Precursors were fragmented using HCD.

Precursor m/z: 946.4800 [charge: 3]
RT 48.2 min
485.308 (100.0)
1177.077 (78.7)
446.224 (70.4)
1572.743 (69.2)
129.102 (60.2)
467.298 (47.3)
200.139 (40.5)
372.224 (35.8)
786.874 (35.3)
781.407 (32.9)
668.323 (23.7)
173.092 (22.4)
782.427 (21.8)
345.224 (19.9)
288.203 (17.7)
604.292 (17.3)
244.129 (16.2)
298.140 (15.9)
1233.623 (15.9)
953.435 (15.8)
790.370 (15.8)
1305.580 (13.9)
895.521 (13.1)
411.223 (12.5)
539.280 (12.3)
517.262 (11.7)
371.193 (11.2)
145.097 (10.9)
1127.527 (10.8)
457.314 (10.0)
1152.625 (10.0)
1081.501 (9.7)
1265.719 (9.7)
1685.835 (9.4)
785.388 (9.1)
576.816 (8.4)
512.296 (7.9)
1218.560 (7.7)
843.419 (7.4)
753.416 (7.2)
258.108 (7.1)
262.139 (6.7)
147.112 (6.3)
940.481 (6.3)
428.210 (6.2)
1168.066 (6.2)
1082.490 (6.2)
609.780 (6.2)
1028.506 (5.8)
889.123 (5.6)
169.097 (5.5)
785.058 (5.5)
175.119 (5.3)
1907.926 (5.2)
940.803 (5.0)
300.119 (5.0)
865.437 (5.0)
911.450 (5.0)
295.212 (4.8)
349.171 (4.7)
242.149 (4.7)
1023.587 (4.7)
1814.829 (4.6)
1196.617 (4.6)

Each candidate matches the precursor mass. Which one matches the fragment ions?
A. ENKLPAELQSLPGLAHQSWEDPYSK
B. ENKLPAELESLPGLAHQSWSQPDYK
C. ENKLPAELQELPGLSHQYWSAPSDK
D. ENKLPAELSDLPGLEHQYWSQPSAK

Answer: C

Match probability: 99%
Explained peaks:
mz,ion
129.102,y1-H2O+
147.112,y1+
169.097,internal PA
242.149,internal LQ
244.129,y2-H2O+
258.108,internal QE
262.139,y2+
298.140,internal PAE
300.119,internal PSD
349.171,y3+
371.193,internal ELQ
411.223,internal LPAE
428.210,y4-H2O+
446.224,y4+
517.262,y5+
539.280,internal PAELQ
604.292,y6+
609.780,y10++
668.323,internal PAELQE
786.874,y14++
790.370,y7+
843.419,y15++
940.481,p-H2O+++
940.803,p-NH3+++
953.435,y8+
1028.506,y18++
1081.501,y9+
1168.066,y21-H2O++
1177.077,y21++
1218.560,y10+
1233.623,y22++
1305.580,y11+
1572.743,y14+
1685.835,y15+